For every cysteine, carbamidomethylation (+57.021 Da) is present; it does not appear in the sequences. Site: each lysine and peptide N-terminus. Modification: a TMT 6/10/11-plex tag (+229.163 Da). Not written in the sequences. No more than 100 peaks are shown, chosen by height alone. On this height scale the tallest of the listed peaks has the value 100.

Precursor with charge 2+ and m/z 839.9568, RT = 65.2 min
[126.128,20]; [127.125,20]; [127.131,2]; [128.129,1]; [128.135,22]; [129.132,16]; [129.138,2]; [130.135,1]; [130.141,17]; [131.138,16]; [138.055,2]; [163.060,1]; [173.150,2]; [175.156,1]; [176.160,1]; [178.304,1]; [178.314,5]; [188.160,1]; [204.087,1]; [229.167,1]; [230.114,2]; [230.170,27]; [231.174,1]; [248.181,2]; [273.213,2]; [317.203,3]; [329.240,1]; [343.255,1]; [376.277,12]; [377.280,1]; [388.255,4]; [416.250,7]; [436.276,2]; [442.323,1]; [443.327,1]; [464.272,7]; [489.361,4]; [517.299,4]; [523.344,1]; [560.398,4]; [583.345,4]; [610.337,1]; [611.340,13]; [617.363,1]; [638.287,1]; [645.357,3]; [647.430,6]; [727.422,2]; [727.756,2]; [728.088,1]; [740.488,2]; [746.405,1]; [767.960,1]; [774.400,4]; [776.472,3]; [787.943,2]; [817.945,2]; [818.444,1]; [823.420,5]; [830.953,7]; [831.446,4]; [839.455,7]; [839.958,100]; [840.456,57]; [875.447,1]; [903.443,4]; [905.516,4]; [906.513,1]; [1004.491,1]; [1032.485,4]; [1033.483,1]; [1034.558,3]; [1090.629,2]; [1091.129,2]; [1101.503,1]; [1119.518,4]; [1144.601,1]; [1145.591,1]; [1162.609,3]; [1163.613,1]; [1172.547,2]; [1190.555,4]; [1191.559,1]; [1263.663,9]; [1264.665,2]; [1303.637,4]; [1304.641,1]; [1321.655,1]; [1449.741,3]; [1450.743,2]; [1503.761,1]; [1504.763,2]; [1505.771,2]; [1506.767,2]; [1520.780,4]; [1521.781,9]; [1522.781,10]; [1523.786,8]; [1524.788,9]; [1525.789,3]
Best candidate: WTQEEESALK
Probability: 99%
Mods: only the fixed ones
Molecular formula: C69[13C]8H121N15[15N]2O24
Precursor error: +0.7 ppm
Bonds covered: 9 of 9
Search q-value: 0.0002
Peak annotations:
  126.128 reporter ion
  127.125 reporter ion
  127.131 reporter ion
  128.129 reporter ion
  128.135 reporter ion
  129.132 reporter ion
  129.138 reporter ion
  130.135 reporter ion
  130.141 reporter ion
  131.138 reporter ion
  230.170 whole tag
  231.174 whole tag 13C
  376.277 y1
  377.280 y1 13C
  388.255 a1
  416.250 b1
  489.361 y2
  517.299 b2
  560.398 y3
  617.363 a3
  645.357 b3
  647.430 y4
  746.405 a4
  774.400 b4
  776.472 y5
  830.953 parent-H2O^2
  839.958 parent^2
  840.456 parent^2 13C
  875.447 a5
  903.443 b5
  905.516 y6
  906.513 y6 13C
  1004.491 a6
  1032.485 b6
  1033.483 b6 13C
  1034.558 y7
  1101.503 b7-H2O
  1119.518 b7
  1144.601 y8-H2O
  1145.591 y8-NH3
  1162.609 y8
  1163.613 y8 13C
  1172.547 b8-H2O
  1190.555 b8
  1191.559 b8 13C
  1263.663 y9
  1264.665 y9 13C
  1303.637 b9
  1304.641 b9 13C

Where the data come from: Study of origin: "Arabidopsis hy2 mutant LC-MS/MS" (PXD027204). Biological source: Arabidopsis thaliana. Experimental condition: strain: Col-4; material: seedlings; genotype: wild type; medium: half-strength Murashige and Skoog, 1% sucrose, agar; fraction: 5. Protein cleavage by trypsin. Spectra from Orbitrap Fusion Lumos, fragmentation method HCD.